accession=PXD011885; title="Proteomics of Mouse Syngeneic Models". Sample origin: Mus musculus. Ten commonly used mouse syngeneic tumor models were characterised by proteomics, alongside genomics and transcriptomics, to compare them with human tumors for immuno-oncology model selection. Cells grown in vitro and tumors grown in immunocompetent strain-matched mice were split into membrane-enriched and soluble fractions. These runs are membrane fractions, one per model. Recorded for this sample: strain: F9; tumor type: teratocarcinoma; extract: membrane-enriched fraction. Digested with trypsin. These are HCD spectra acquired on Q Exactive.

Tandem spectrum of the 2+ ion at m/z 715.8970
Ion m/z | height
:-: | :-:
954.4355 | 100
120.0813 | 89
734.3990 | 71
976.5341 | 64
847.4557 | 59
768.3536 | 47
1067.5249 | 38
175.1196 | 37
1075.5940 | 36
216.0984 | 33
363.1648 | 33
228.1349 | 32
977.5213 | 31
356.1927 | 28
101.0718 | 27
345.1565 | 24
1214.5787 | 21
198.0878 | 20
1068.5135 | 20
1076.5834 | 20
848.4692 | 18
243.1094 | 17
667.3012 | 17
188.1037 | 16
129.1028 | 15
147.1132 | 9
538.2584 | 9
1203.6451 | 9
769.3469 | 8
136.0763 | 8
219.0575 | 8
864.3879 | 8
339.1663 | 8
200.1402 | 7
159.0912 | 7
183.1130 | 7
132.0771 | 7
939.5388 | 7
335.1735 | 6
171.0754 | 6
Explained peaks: {"175.1196": "y1", "734.3990": "y5", "976.5341": "y7", "1075.5940": "y8", "1203.6451": "y9", "228.1349": "b2", "356.1927": "b3", "339.1663": "b3-NH3", "200.1402": "a2", "101.0718": "imm Q", "136.0763": "imm Y", "159.0912": "imm W"}
Suggested sequence: LNQVELPYWLR
How sure: secure
Mass error: +5.4 ppm
Explained intensity: 32%
Cleavages seen: 5 of 10
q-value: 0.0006